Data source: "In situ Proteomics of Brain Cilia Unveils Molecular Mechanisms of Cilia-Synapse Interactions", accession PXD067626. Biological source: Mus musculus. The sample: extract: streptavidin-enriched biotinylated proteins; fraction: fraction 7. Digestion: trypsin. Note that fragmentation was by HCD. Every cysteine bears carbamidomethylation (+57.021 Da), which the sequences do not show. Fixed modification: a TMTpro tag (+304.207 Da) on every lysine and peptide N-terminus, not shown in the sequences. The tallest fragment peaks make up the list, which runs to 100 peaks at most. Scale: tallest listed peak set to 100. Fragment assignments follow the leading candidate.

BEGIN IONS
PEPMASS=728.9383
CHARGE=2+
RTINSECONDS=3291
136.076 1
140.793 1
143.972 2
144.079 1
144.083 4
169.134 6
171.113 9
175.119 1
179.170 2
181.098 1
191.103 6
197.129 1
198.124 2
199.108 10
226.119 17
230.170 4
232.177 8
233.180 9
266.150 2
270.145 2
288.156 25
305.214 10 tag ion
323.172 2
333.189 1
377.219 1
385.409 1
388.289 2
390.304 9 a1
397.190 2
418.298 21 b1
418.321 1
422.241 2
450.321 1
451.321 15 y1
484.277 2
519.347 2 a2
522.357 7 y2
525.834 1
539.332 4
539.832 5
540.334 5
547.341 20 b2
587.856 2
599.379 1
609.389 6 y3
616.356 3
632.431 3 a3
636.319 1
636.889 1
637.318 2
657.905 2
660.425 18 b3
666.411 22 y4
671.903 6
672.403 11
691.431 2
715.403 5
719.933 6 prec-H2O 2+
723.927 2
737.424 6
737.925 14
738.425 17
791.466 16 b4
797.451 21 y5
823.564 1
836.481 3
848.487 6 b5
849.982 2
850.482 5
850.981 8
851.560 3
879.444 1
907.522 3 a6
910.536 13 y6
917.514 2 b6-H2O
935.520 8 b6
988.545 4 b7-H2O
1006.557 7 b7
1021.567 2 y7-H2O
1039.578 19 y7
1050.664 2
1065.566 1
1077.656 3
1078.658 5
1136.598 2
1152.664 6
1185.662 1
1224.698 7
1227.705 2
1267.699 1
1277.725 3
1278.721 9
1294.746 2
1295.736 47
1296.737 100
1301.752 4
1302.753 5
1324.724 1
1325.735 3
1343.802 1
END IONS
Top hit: IEIMGSAK
Conf.: confident, 99%
Error: +0.3 ppm
Observed mass: 1455.862 Da
Order not shown by the fragments: none